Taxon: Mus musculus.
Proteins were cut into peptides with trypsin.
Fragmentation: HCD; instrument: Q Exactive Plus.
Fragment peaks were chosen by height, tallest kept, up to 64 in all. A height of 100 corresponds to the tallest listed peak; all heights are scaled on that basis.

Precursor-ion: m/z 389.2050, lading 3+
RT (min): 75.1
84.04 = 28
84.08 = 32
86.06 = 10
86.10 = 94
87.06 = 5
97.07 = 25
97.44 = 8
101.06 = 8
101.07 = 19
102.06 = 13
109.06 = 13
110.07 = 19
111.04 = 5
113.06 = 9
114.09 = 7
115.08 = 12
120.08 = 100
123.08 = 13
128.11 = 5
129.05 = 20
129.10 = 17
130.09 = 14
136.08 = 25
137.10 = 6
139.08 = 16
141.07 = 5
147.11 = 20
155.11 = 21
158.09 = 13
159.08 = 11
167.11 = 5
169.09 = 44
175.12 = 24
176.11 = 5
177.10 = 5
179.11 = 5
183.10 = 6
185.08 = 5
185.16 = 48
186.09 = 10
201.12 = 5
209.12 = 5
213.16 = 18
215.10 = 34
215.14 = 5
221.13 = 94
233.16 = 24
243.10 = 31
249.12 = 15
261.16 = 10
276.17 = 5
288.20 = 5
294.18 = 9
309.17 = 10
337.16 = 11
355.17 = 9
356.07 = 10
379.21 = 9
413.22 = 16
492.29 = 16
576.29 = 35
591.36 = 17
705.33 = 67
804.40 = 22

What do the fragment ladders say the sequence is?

The precursor m/z of 389.2050 at charge 3+ translates to a neutral mass of 1164.593 Da.

y-ion series, C-terminus onward, starting at 19.018 (water plus a proton):
y1 175.12: +156.10 = R
y2 276.17: +101.05 = T
y3 413.22: +137.05 = H
y4 576.29: +163.07 = Y
y5 705.33: +129.04 = E
y6 804.40: +99.07 = V
What is left from the last y ion to MH+: 361.20 = an unresolved gap

That gives (361.20 Da)VEYHTR; these steps do not settle the rest.

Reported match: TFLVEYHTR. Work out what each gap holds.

TFL accounts for the 361.20 gap (calc. 361.200).
Whole peptide: calculated 1164.593 Da, measured 1164.593.

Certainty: 99%
Peak identities: 175.12 -> y1, 276.17 -> y2, 413.22 -> y3, 576.29 -> y4, 705.33 -> y5, 804.40 -> y6, 249.12 -> b2, 158.09 -> y1-NH3, 221.13 -> a2, 185.16 -> internal LV-CO, 213.16 -> internal LV, 233.16 -> internal FL-CO, 261.16 -> internal FL, 84.04 -> immonium E-H2O, 86.10 -> immonium L/I, 102.06 -> immonium E, 110.07 -> immonium H, 120.08 -> immonium F, 136.08 -> immonium Y